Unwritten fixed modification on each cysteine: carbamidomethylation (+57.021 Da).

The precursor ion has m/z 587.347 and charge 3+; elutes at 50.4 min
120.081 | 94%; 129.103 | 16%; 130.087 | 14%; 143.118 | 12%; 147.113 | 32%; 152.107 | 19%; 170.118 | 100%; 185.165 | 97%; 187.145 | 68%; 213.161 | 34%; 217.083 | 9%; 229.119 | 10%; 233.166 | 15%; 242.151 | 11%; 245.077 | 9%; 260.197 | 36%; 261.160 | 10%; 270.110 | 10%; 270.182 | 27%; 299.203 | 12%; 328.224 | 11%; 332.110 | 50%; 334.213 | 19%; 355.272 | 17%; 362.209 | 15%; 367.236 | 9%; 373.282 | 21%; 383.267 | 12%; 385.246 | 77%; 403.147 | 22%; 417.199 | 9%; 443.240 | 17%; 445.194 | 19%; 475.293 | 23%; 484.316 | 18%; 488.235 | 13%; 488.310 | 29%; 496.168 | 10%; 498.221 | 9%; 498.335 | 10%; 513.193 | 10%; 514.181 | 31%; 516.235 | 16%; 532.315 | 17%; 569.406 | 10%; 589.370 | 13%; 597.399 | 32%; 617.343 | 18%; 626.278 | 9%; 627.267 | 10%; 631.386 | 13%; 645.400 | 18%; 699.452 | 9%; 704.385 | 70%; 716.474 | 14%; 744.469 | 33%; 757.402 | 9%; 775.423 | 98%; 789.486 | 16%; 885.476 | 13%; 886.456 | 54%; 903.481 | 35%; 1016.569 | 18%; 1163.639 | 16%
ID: LVGLK(hib)FLQASEDLLK
Certainty: 90%
Modified residues: hydroxyisobutyrylation on K5 | Molecular formula: C82H138N18O24 | Theoretical neutral mass: 1759.0131 Da | Bond coverage: 12 of 14 | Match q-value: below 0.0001
Fragment annotation:
m/z 120.081: immonium F
m/z 129.103: y1-H2O
m/z 130.087: y1-NH3
m/z 147.113: y1
m/z 185.165: a2
m/z 187.145: y3²⁺
m/z 213.161: b2
m/z 217.083: int SE
m/z 229.119: int DL
m/z 233.166: int FL-CO
m/z 242.151: int LQ
m/z 245.077: int ED
m/z 260.197: y2
m/z 261.160: int FL
m/z 270.182: b3
m/z 299.203: b5²⁺
m/z 328.224: int LK(hib)
m/z 332.110: int SED
m/z 334.213: int K(hib)F-CO
m/z 355.272: y3-H2O
m/z 362.209: int K(hib)F
m/z 373.282: y3
m/z 383.267: b4
m/z 385.246: int GLK(hib)
m/z 403.147: int ASED
m/z 443.240: y8-H2O²⁺
m/z 445.194: int SEDL
m/z 475.293: int LK(hib)F
m/z 484.316: int VGLK(hib)
m/z 488.310: y4
m/z 532.315: int GLK(hib)F
m/z 569.406: a5
m/z 597.399: b5
m/z 704.385: y6
m/z 716.474: a6
m/z 744.469: b6
m/z 775.423: y7
m/z 885.476: y8-H2O
m/z 886.456: y8-NH3
m/z 903.481: y8
m/z 1016.569: y9
m/z 1163.639: y10

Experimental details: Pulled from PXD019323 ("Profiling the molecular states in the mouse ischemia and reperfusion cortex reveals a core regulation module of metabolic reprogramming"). Organism(s): Mus musculus. The proteins had been digested by trypsin. Precursors were fragmented using HCD; instrument: Q Exactive Plus.